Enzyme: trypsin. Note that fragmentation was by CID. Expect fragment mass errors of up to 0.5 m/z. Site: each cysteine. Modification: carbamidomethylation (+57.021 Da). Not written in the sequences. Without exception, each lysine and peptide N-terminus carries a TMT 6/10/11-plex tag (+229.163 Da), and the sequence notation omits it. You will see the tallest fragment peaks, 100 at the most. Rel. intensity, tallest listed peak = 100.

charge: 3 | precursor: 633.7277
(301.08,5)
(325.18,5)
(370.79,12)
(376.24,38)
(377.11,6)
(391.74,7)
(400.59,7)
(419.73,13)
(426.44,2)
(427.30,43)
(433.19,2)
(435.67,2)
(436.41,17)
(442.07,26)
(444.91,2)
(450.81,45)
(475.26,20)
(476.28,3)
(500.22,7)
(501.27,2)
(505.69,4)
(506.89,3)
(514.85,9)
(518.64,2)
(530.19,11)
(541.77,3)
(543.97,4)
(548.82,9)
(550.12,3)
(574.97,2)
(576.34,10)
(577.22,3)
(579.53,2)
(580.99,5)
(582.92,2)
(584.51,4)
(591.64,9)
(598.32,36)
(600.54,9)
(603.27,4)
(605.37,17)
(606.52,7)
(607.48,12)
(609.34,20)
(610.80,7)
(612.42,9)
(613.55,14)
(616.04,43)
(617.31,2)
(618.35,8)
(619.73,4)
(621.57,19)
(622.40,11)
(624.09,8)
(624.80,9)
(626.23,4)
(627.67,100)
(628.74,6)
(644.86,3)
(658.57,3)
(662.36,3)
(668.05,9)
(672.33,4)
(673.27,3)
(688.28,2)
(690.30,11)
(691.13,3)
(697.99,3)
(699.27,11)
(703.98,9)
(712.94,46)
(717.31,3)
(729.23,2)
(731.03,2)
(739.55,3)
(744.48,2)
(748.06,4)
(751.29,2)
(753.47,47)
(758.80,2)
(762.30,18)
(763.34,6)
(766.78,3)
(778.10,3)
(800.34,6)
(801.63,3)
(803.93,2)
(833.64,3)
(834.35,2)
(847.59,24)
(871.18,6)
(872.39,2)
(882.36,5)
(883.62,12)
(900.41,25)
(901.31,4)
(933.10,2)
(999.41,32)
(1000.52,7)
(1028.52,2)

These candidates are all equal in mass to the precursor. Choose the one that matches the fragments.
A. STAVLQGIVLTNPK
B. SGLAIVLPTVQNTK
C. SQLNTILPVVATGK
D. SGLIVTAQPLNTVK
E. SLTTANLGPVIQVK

D = SGLIVTAQPLNTVK. Matched b and y ions by option: 7 for A, 4 for B, 11 for C, 16 for D and 4 for E.

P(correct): 0.99
Assignments: 376.24 y(1), 377.11 y(1) isotope, 427.30 b(7)-H2O++, 436.41 b(7)++, 450.81 y(6)++, 475.26 y(2), 476.28 y(2) isotope, 514.85 y(7)++, 548.82 b(9)++, 576.34 y(3), 577.22 y(3) isotope, 600.54 b(4) or y(9)++, 605.37 b(10)++, 627.67 prec-H2O+++, 690.30 y(4), 691.13 y(4) isotope, 699.27 b(5), 703.98 b(12)-H2O++, 712.94 b(12)++, 753.47 b(13)-H2O++, 762.30 b(13)++, 800.34 b(6), 900.41 y(6), 901.31 y(6) isotope, 999.41 b(8), 1000.52 b(8) isotope, 1028.52 y(7)